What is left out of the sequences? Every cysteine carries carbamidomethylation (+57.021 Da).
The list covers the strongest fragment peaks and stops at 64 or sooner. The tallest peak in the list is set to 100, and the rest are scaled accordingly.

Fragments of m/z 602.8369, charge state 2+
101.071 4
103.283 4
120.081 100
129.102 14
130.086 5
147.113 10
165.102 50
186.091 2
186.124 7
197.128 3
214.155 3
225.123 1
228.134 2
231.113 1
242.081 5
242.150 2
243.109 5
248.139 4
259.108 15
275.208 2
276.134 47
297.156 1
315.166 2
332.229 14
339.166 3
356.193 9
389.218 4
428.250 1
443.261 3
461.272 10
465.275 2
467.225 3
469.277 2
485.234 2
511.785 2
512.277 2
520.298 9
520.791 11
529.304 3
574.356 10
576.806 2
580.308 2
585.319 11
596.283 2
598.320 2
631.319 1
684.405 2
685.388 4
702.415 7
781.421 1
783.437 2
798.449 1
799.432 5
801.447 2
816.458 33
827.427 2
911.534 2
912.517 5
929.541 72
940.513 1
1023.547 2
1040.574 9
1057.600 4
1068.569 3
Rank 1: FQLNQLEGKK, 0.99
Mods: none
Formula: C54H89N15O16
Precursor mass error: -1.6 ppm
Backbone bonds with an ion: 9 of 9
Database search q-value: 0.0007
Precursor neutral mass: 1203.659 Da
Residues the ladder does not order: none
Fragment annotation:
imm. Q	101.07
imm. F	120.08
y1-H2O	129.10
y1-NH3	130.09
y1	147.11
internal GK	186.12
internal QL-CO	214.16
internal LN	228.13
internal QL	242.15
internal NQ	243.11
a2	248.14
b2-NH3	259.11
y2	275.21
b2	276.13
internal EGK-H2O	297.16
internal EGK	315.17
y3	332.23
internal QLN	356.19
b3	389.22
internal LEGK	428.25
y4-H2O	443.26
y4	461.27
y8²⁺	465.28
internal LNQL	469.28
internal NQLE	485.23
y9-H2O²⁺	520.30
y9-NH3²⁺	520.79
y9²⁺	529.30
y5	574.36
b5	631.32
y6-H2O	684.41
y6-NH3	685.39
y6	702.42
y7-H2O	798.45
y7-NH3	799.43
y7	816.46
y8-H2O	911.53
y8-NH3	912.52
y8	929.54
y9-NH3	1040.57
y9	1057.60

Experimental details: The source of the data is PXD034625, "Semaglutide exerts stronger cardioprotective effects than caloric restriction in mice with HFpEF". The sample was sourced from Mus musculus. Sample details: material: blood plasma. Proteolysis: trypsin. The spectra were recorded with HCD fragmentation.